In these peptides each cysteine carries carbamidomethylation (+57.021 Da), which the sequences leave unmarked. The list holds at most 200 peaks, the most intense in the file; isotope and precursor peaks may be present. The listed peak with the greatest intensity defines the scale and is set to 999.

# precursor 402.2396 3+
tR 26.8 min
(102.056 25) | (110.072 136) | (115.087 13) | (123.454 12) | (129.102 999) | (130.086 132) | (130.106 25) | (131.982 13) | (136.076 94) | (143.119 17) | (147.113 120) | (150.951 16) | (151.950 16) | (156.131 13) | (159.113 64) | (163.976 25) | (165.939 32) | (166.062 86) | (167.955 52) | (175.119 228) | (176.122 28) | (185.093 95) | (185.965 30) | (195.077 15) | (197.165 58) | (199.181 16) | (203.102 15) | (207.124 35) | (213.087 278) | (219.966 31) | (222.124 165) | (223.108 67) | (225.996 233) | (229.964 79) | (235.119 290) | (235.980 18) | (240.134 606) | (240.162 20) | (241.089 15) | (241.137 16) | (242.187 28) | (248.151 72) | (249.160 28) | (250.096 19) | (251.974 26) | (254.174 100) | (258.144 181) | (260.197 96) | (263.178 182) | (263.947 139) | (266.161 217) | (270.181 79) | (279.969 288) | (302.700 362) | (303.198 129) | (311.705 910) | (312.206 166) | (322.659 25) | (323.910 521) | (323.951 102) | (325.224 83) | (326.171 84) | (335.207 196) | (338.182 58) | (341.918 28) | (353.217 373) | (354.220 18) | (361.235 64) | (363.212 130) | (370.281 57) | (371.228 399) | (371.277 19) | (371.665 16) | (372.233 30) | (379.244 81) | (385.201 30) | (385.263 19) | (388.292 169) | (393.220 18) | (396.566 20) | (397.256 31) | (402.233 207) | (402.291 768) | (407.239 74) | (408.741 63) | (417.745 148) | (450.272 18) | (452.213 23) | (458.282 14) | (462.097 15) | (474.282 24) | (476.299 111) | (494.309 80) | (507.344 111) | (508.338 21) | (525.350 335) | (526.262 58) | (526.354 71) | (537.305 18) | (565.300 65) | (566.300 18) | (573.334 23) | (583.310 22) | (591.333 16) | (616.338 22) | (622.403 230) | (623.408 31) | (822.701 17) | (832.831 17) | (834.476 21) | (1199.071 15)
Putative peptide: EKIPDPHKLK, probability 0.99
Modified residues: none
Mass error: -0.5 ppm
Intensity explained: 49%
Bonds covered: 7 of 9
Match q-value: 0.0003
From protein: Oxaloacetate tautomerase FAHD1, mitochondrial (FAHD1, Q6P587)
Residues the ladder does not order: E1-K2, P4-D5
Peak annotations: 102.056: a1, 110.072: imm. H, 129.102: y1-H2O, 130.086: y1-NH3, 130.106: y1-H2O M+1, 147.113: y1, 240.134: b2-H2O, 241.137: b2-H2O M+1, 242.187: y2-H2O, 258.144: b2, 260.197: y2, 263.178: y4++, 311.705: y5++, 312.206: y5++ M+1, 326.171: internal-IPD, 353.217: b3-H2O, 354.220: b3-H2O M+1, 363.212: internal-PHK, 370.281: y3-H2O, 371.228: b3, 372.233: b3 M+1, 379.244: internal-HKL, 388.292: y3, 396.566: p-NH3+++, 408.741: y7-H2O++, 417.745: y7++, 450.272: b4-H2O, 474.282: y8++, 476.299: internal-PHKL, 525.350: y4, 526.354: y4 M+1, 565.300: b5-H2O, 566.300: b5-H2O M+1, 583.310: b5, 622.403: y5, 623.408: y5 M+1, 834.476: y7

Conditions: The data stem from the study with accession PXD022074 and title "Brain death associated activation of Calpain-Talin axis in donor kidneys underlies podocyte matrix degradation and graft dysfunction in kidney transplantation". The sample was sourced from Homo sapiens. The peptides come from proteins digested with trypsin. The mass spectrometer used for acquisition was Q Exactive HF.